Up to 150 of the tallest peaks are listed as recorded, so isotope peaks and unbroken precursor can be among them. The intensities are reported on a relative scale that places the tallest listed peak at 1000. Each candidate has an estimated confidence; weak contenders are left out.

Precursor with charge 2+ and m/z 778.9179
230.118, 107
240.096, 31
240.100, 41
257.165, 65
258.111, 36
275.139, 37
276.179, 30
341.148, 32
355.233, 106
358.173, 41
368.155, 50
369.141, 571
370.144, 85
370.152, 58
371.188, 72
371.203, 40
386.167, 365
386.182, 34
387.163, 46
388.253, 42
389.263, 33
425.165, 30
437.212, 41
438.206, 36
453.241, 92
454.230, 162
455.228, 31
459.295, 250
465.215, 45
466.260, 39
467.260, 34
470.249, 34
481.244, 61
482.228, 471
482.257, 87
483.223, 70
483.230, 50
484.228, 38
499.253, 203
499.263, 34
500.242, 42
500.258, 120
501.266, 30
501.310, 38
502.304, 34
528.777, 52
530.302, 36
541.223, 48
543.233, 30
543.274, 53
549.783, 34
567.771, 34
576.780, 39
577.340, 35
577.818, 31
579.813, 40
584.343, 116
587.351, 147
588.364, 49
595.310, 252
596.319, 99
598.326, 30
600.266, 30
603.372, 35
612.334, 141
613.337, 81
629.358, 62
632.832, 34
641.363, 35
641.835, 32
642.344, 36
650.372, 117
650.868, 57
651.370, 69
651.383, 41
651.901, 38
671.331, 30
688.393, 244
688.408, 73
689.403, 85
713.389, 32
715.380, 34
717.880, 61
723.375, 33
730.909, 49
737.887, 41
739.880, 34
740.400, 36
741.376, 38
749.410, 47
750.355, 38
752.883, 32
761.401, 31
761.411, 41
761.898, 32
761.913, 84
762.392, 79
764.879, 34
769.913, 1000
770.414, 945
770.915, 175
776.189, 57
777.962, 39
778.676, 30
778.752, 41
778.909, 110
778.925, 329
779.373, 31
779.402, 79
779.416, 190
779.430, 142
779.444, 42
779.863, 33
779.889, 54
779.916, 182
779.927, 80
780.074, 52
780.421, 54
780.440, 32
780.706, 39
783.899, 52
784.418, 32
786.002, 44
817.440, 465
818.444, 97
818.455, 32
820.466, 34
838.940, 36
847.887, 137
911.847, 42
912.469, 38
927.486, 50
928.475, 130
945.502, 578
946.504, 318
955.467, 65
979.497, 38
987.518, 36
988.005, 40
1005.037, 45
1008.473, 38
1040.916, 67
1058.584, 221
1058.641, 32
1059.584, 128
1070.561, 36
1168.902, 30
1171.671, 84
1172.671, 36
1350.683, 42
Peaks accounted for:
230.12  a(2)+
240.10  b(2)-H2O+
258.11  b(2)+
355.23  int QIL
358.17  a(3)+
368.16  b(3)-H2O+
369.14  b(3)-NH3+
370.14  b(3)-NH3+ M+1
386.17  b(3)+
388.25  y(3)+
459.30  y(4)+
481.24  b(4)-H2O+
482.23  b(4)-NH3+
483.23  b(4)-NH3+ M+1
499.25  b(4)+
500.26  b(4)+ M+1
501.27  b(4)+ M+2
577.34  y(10)-H2O++
577.82  y(10)-NH3++
584.34  a(5)+
587.35  y(5)+
595.31  b(5)-NH3+
596.32  b(5)-NH3+ M+1
612.33  b(5)+
613.34  b(5)+ M+1
641.36  y(11)-H2O++
650.37  y(11)++
650.87  y(11)++ M+1
651.37  y(11)++ M+2
688.39  y(6)+
723.38  b(6)-NH3+
740.40  b(6)+
769.91  parent-H2O++
770.41  parent-H2O++ M+1
770.92  parent-H2O++ M+2
817.44  y(7)+
818.44  y(7)+ M+1
927.49  y(8)-H2O+
928.48  y(8)-NH3+
945.50  y(8)+
946.50  y(8)+ M+1
1058.58  y(9)+
1059.58  y(9)+ M+1
1171.67  y(10)+
1172.67  y(10)+ M+1
Top candidate: QEQILQETQALQK
Conf.: almost certain
Mods: none; Molecular formula: C66H113N19O24; Mass error: +0.4 ppm; Explained intensity: 60%; Cleavages seen: 9 of 12; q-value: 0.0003

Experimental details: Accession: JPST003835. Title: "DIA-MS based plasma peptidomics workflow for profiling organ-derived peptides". Species sampled: Mus musculus. Sample conditions: material: muscle; extract: endogenous peptide extract. Sample preparation did not include digestion with a protease. Spectra from timsTOF HT.